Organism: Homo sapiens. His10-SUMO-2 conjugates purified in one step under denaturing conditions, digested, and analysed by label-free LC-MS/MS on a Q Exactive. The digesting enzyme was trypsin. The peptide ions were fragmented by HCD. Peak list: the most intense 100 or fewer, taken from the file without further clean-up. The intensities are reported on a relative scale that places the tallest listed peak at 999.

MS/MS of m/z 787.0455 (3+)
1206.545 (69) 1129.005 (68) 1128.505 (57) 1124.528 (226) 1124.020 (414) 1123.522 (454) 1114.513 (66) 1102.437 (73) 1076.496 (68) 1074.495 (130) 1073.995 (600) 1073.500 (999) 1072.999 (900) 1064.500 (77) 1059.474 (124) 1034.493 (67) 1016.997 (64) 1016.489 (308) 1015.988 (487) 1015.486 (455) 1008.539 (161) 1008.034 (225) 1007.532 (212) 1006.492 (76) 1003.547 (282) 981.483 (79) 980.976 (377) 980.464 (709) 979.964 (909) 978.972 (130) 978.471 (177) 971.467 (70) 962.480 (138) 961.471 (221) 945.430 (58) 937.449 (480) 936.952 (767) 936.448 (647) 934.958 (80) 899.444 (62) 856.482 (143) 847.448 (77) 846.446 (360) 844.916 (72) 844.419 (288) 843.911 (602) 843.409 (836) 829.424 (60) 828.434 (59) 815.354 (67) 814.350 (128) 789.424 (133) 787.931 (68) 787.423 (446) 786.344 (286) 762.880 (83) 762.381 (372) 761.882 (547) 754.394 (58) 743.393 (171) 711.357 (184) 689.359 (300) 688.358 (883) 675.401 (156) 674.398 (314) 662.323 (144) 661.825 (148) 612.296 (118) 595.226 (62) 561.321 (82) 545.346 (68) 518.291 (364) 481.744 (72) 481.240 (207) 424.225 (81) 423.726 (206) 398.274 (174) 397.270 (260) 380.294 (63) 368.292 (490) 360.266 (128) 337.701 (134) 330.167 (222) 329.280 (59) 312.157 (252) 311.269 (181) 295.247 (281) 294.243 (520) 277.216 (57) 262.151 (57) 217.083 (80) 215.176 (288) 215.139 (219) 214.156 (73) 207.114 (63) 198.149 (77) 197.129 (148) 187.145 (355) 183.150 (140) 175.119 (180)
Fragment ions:
175.119 → y1
187.145 → a2
197.129 → b2-H2O
215.139 → b2
217.083 → internal TD
312.157 → b3-H2O
330.167 → b3
337.701 → y5^2+
423.726 → y7^2+
424.225 → y7^2+ 13C
481.240 → y8^2+
481.744 → y8^2+ 13C
545.346 → y4
612.296 → y10^2+
661.825 → y11^2+
662.323 → y11^2+ 13C
674.398 → y5
675.401 → y5 13C
711.357 → y12^2+
761.882 → y13^2+
762.381 → y13^2+ 13C
762.880 → y13^2+ 13C2
789.424 → y6
828.434 → y7-H2O
829.424 → y7-NH3
843.409 → y14^2+
843.911 → y14^2+ 13C
844.419 → y14^2+ 13C2
844.916 → y14^2+ 13C3
846.446 → y7
847.448 → y7 13C
936.448 → y15^2+
936.952 → y15^2+ 13C
937.449 → y15^2+ 13C2
961.471 → y8
962.480 → y8 13C
971.467 → y16-NH3^2+
979.964 → y16^2+
980.464 → y16^2+ 13C
1006.492 → y17-H2O^2+
1015.486 → y17^2+
1015.988 → y17^2+ 13C
1016.489 → y17^2+ 13C2
1016.997 → y17^2+ 13C3
1059.474 → y9-NH3
1064.500 → y18-NH3^2+
1072.999 → y18^2+
1073.500 → y18^2+ 13C
1073.995 → y18^2+ 13C2
1074.495 → y18^2+ 13C3
1076.496 → y9
1114.513 → y19-H2O^2+
1123.522 → y19^2+
1124.020 → y19^2+ 13C
1124.528 → y19^2+ 13C2
1206.545 → y10-NH3
Plausible peptides: {"LTDASWYTVVFDDGDERTLR": "99%"}
Elemental formula: C104H155N27O36
Theoretical neutral mass: 2358.1128 Da
Explained intensity: 67%
Taxon: Homo sapiens
Measured neutral mass: 2358.115 Da
Stretches of unproven order: R17-L19